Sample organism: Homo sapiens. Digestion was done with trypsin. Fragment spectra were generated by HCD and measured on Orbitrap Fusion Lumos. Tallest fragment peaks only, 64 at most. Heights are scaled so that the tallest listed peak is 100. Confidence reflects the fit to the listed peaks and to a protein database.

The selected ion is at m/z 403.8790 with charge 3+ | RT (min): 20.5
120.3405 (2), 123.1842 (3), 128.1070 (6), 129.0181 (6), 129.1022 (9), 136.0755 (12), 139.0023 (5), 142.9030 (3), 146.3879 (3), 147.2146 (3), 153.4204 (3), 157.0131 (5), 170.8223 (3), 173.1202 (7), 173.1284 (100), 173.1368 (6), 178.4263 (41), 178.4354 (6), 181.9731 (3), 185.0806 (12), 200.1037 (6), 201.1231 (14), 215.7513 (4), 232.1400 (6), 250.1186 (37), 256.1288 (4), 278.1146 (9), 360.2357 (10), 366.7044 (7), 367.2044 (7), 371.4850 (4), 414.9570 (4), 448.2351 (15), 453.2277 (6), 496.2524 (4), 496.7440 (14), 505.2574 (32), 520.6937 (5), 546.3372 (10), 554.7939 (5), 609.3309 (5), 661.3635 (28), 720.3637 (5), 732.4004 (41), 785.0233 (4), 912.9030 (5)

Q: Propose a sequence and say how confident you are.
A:
#1 GSIGYADSVKGR, very strong

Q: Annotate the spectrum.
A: 732.4004 = y7, 661.3635 = y6, 448.2351 = y8++, 136.0755 = imm. Y, 546.3372 = y5, 360.2357 = y3, 366.7044 = y7++, 232.1400 = y2

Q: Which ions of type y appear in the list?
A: y2, y3, y5, y6, y7 and y8.

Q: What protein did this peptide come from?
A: Immunoglobulin heavy variable 3-9 (IGHV3-9, P01782), residues 75 to 86.